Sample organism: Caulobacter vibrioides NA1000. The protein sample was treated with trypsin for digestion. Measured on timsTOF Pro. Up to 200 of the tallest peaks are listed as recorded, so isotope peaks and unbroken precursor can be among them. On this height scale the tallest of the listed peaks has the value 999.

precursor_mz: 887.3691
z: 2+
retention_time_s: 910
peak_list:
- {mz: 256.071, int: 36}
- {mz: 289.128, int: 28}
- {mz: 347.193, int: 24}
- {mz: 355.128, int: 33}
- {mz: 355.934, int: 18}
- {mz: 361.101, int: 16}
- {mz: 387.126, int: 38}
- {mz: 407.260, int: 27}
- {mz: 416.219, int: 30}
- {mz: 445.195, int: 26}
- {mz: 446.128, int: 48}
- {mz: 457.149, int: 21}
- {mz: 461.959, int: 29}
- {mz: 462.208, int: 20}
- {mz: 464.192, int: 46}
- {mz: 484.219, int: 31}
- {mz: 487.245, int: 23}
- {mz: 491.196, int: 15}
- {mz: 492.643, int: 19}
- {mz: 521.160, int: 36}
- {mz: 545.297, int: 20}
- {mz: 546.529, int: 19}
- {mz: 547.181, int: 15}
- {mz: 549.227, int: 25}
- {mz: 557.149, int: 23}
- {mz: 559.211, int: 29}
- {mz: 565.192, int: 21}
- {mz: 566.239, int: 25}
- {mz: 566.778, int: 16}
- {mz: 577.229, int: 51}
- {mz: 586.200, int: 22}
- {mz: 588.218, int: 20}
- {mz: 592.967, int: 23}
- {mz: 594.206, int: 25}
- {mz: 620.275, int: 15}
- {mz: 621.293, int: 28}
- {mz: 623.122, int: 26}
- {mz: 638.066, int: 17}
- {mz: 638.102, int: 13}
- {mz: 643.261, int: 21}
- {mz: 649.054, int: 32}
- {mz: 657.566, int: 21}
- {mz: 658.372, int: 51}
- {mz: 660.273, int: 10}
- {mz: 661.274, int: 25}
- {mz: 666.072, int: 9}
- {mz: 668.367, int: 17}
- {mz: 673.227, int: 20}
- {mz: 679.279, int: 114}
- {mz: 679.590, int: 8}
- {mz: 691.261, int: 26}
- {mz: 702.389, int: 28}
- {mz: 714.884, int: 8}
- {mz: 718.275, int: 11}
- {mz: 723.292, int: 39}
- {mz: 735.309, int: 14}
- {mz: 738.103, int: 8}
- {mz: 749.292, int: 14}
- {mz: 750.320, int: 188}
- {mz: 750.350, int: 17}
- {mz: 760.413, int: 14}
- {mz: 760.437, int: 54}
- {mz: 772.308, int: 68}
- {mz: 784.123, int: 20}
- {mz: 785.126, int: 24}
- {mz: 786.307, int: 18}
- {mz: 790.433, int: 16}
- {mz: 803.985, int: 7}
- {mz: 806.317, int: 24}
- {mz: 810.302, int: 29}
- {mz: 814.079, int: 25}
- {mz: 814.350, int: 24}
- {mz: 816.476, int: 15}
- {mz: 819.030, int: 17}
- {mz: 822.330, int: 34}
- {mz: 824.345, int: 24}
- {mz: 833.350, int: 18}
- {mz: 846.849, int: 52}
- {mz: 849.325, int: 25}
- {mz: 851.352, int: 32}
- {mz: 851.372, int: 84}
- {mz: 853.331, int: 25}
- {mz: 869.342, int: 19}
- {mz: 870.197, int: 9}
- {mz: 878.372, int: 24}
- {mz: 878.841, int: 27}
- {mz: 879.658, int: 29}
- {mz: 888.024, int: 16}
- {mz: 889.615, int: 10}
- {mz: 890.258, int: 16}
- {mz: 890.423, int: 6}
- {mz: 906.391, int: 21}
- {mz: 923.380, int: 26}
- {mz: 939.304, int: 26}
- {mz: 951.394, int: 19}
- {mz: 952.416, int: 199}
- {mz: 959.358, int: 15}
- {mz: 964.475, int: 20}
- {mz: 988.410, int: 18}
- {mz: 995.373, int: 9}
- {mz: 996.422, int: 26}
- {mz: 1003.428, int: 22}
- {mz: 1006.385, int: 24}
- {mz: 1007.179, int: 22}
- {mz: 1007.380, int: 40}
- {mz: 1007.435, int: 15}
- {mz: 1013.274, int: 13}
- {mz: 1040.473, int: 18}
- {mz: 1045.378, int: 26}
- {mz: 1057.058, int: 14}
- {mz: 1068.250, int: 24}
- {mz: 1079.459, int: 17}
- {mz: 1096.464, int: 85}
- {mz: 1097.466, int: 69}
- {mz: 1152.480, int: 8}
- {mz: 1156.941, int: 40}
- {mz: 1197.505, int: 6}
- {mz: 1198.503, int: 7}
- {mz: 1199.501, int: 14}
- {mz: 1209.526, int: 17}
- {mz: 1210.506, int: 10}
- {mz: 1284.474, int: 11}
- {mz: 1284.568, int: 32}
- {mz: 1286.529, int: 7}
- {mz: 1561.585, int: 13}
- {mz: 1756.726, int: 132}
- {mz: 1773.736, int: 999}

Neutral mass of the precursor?
1772.724 Da [(m/z − 1.00728) × 2].

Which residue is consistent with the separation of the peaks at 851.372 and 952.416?
Peak-to-peak difference 101.044; matches threonine (T), residue mass 101.048.

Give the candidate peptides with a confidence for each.
ITDC(+57.02)STGSTTANTC(+57.02)ER [99%]

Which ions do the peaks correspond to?
1773.736 [precursor], 952.416 [y8], 750.320 [y6], 679.279 [y5], 1096.464 [y10], 851.372 [y7], 1097.466 [y10 isotope], 577.229 [b5], 464.192 [y3], 822.330 [b8], 1284.568 [y12], 559.211 [b5-H2O], 923.380 [b9], 661.274 [y5-H2O], 878.372 [precursor-H2O 2+], 833.350 [y7-H2O], 1079.459 [y10-NH3], 735.309 [b7], 660.273 [b6-H2O], 1198.503 [y11 isotope], 1197.505 [y11]

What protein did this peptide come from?
Lipoprotein (CCNA_00169, A0A0H3C5B8), residues 196 to 211.